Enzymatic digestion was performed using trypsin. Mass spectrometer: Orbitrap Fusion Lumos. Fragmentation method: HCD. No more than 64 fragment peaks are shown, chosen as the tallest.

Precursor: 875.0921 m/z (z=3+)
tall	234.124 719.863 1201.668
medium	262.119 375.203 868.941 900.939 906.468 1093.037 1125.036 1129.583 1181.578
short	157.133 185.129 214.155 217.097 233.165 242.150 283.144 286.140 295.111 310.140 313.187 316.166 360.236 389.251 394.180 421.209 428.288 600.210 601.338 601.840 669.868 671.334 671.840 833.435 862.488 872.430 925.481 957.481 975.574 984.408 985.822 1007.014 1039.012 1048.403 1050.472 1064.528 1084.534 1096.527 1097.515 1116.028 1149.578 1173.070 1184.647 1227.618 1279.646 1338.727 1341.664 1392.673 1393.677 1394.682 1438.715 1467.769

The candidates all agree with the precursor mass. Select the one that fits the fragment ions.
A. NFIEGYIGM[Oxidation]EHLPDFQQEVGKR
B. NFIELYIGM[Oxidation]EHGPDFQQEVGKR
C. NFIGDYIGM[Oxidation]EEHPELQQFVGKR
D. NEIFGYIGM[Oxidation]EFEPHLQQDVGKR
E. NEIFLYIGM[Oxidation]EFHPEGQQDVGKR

C: NFIGDYIGM[Oxidation]EEHPELQQFVGKR. Ion types: b and y; matched: 5 for A, 6 for B, 17 for C, 1 for D and 2 for E.

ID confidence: 99%
Interpreted peaks:
mz,ion
214.155,int LQ-CO
234.124,a2
242.150,int LQ
262.119,b2
286.140,int IGD
360.236,y3
375.203,b3
601.338,y10++
601.840,y10++ isotope
669.868,y11++
862.488,y7
868.941,y15-CH4SO++
872.430,y14++
900.939,y15++
925.481,y16-CH4SO++
957.481,y16++
975.574,y8
1007.014,y17-CH4SO++
1039.012,y17++
1064.528,y18-CH4SO++
1093.037,y19-CH4SO++
1096.527,y18++
1116.028,y19-H2O++
1125.036,y19++
1149.578,y20-CH4SO++
1173.070,y20-NH3++
1181.578,y20++
1184.647,y10-NH3
1201.668,y10
1338.727,y11
1467.769,y12